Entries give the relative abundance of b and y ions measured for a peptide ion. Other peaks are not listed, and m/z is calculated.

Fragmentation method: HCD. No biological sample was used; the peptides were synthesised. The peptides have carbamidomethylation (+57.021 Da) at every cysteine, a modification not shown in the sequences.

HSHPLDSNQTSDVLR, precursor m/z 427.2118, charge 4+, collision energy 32
175.119	50	y1
181.582	7	b3^2+
194.139	2	y3^2+
225.098	24	b2
230.109	2	b4^2+
286.651	11	b5^2+
288.203	35	y2
296.803	3	b8^3+
344.164	51	b6^2+
362.157	47	b3
387.271	66	y3
387.680	41	b7^2+
444.702	46	b8^2+
459.210	2	b4
502.298	62	y4
508.731	9	b9^2+
572.294	12	b5
589.330	100	y5
687.321	9	b6
690.378	26	y6
741.371	18	y13^2+
774.353	6	b7
888.396	6	b8

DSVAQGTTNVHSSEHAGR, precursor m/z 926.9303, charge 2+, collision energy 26
232.140	13	y2
302.135	11	b3
303.178	7	y3
373.172	13	b4
440.236	28	y4
656.311	15	y6
676.819	13	y13^2+
740.848	30	y14^2+
743.343	47	y7
776.367	63	y15^2+
825.901	12	y16^2+
869.417	100	y17^2+
880.402	82	y8
973.458	29	b10
979.470	9	y9
1093.513	16	y10
1110.517	28	b11
1194.561	11	y11
1352.630	42	y13
1413.624	8	b14

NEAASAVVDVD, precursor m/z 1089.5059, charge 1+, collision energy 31
244.093	72	b2
315.130	100	b3
386.167	75	b4
473.199	31	b5
544.236	80	b6
643.305	81	b7
857.400	15	b9

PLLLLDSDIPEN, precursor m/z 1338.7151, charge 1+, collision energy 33
211.144	48	b2
262.103	1	y2
324.228	100	b3
359.156	23	y3
437.312	65	b4
472.240	3	y4
550.396	21	b5
665.423	25	b6
752.455	7	b7
867.482	61	b8
980.566	4	b9